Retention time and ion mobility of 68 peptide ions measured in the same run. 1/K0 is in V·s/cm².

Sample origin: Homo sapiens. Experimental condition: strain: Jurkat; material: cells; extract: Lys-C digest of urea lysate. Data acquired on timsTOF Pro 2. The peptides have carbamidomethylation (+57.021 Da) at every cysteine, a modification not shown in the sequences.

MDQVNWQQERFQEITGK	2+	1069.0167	31.6	1.197
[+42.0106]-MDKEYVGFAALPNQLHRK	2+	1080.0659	33.7	1.252
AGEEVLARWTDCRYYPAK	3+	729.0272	31.6	0.946
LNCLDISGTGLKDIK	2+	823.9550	31.4	1.142
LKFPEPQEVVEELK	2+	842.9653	39.2	1.107
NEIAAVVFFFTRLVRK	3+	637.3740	53.3	0.890
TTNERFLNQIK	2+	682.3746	24.2	0.998
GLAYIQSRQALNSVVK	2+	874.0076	29.9	1.169
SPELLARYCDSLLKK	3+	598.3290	31.5	0.843
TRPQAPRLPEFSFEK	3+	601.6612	31.0	0.920
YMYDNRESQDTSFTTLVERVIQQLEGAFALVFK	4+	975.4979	56.7	1.150
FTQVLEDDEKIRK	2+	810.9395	22.5	1.072
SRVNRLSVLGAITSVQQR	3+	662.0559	31.5	0.863
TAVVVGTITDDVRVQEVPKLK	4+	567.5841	33.3	0.873
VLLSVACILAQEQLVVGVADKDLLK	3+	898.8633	54.5	1.157
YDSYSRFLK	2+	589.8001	26.5	0.912
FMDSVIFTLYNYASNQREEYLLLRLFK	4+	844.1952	55.8	1.049
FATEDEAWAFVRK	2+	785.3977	33.6	1.075
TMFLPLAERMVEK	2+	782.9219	38.5	1.090
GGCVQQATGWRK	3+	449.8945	18.3	0.756
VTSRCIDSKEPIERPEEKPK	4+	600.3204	16.8	0.857
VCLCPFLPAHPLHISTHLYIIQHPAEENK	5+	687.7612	36.9	0.968
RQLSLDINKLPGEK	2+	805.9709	28.2	1.052
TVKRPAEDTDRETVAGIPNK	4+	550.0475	18.6	0.875
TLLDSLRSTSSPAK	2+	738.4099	29.6	1.041
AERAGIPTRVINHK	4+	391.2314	17.4	0.769
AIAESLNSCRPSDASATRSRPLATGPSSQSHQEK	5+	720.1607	20.4	0.975
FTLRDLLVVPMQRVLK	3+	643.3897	46.5	0.908
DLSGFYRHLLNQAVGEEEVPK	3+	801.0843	42.5	1.012
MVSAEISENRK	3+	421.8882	18.1	0.764
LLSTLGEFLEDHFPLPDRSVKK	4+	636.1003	44.0	0.842
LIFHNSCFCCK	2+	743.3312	26.4	1.013
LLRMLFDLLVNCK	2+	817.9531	47.7	1.098
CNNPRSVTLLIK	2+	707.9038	27.3	1.025
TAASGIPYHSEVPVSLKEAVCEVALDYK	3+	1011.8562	40.4	1.199
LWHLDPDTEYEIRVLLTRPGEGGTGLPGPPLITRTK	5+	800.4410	45.1	1.053
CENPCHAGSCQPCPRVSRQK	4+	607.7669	14.2	0.836
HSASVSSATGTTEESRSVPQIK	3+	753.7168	20.6	0.988
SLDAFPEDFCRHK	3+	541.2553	28.2	0.795
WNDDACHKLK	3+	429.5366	16.1	0.718
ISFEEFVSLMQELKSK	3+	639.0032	49.9	0.890
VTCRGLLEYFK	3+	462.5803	34.2	0.769
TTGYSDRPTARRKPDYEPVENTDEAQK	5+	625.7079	17.6	0.888
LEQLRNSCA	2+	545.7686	18.5	0.857
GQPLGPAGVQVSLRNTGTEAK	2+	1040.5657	28.0	1.265
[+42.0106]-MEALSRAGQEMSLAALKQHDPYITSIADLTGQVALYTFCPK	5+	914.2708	54.8	1.121
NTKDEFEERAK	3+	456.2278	15.1	0.743
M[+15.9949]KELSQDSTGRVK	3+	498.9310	18.4	0.795
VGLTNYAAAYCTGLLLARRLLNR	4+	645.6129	49.4	0.887
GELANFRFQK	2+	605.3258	27.4	0.933
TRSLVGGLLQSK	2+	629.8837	28.9	0.966
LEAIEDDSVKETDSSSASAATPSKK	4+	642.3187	21.0	0.931
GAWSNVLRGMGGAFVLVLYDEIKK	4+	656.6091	54.5	0.875
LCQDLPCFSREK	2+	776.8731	26.3	1.031
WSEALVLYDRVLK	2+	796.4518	38.8	1.114
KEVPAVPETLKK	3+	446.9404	20.0	0.790
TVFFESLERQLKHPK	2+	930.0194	32.0	1.206
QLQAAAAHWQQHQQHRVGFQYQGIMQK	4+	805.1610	26.0	0.992
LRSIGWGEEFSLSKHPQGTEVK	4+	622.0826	29.3	0.939
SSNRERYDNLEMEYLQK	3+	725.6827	27.4	0.910
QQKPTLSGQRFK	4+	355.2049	16.8	0.711
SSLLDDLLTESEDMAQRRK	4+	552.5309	44.1	0.807
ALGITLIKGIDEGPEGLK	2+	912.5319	38.5	1.171
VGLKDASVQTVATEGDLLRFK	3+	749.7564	35.6	1.041
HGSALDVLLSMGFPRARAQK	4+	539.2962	40.2	0.816
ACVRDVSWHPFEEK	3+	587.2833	27.1	0.888
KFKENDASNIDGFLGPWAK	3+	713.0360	35.9	0.949
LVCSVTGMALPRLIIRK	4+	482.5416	35.7	0.775